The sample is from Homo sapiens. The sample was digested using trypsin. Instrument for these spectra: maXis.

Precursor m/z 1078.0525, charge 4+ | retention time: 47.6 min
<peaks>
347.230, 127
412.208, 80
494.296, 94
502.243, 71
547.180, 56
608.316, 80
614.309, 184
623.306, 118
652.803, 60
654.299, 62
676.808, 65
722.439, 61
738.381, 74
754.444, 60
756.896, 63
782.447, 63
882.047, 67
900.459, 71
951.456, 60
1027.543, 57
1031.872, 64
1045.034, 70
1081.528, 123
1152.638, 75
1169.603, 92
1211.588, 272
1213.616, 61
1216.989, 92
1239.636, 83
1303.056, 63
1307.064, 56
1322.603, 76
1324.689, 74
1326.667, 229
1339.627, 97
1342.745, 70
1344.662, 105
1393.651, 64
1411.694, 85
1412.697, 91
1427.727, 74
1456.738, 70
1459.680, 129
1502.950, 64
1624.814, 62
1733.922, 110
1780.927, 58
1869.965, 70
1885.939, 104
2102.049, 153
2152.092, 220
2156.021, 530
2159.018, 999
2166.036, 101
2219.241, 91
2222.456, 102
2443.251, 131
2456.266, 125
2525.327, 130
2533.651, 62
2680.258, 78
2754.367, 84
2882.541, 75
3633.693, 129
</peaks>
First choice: FDPAKLDQIESVITATSANTQLVLETLAQMDDLQDFLSK (tentative, 60%)
Measured neutral mass: 4308.181 Da
Annotated peaks: [(1211.59, "y(21)^2+"), (1326.67, "b(12)-NH3"), (614.31, "b(11)-NH3^2+"), (2443.25, "b(23)"), (347.23, "y(3)"), (1339.63, "y(11)"), (494.30, "y(4)"), (1322.60, "y(11)-NH3"), (2882.54, "b(27)-NH3"), (900.46, "b(17)-NH3^2+"), (1869.97, "b(18)-H2O"), (1393.65, "y(12)-NH3"), (1624.81, "y(14)"), (1213.62, "b(23)-NH3^2+")]